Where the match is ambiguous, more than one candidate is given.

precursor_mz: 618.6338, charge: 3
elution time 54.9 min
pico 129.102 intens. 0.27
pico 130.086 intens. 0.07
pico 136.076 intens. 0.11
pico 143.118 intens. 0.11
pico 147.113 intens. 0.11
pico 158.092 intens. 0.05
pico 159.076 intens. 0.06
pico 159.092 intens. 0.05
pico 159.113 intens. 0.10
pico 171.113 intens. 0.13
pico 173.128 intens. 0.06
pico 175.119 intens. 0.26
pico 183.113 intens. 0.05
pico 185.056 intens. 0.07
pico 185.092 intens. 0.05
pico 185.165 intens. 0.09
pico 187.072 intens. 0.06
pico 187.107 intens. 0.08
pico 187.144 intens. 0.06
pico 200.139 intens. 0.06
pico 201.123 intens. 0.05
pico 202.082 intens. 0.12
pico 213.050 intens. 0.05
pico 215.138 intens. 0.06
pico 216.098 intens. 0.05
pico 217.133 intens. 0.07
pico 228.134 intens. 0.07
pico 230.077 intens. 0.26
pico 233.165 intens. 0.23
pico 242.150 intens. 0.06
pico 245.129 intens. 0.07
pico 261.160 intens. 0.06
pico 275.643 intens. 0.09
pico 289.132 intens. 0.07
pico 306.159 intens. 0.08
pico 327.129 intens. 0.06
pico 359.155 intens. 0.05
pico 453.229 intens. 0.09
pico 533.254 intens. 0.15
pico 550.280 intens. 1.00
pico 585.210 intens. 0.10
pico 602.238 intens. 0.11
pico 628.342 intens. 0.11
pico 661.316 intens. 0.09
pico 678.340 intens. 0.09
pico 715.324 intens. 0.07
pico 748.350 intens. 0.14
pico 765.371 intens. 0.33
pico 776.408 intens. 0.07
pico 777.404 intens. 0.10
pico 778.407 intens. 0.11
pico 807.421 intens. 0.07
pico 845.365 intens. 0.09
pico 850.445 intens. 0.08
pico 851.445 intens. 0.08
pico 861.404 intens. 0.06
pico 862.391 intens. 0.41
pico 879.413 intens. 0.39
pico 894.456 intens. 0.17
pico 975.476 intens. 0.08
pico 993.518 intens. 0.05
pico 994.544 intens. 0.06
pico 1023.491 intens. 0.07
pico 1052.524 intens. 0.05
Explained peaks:
ion	m/z
y1-NH3	158.092
y1	175.119
internal NI-CO	200.139
internal NS	202.082
internal SQ	216.098
internal PF-CO	217.133
internal NI	228.134
a2	233.165
internal PF	245.129
b2	261.160
y4^2+	275.643
y2-NH3	289.132
y2	306.159
internal KDD	359.155
y3	453.229
y4-NH3	533.254
y4	550.280
y5-NH3	661.316
y5	678.340
b6	748.350
y6	765.371
b7-NH3	845.365
y7-H2O	861.404
b7	862.391
y7	879.413
b8	975.476
Likeliest peptide: FLKDDENINSQPFMR [high, 99%]
Calculated monoisotopic mass: 1852.8778 Da
Share of listed intensity explained: 56%
Bond coverage: 10 of 14
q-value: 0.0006
Protein: Ribulose bisphosphate carboxylase large chain (rbcL, G9FID8)
Species: Phaeocystis antarctica
Observed mass: 1852.880 Da
Termini: one end was not made by the enzyme
Order not fixed by the main ion series: F1-L2, K3-E6

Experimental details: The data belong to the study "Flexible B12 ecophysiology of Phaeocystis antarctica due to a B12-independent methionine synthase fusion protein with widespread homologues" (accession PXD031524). The sample under study is from Phaeocystis antarctica. Digest: trypsin. Analysis was carried out on Q Exactive.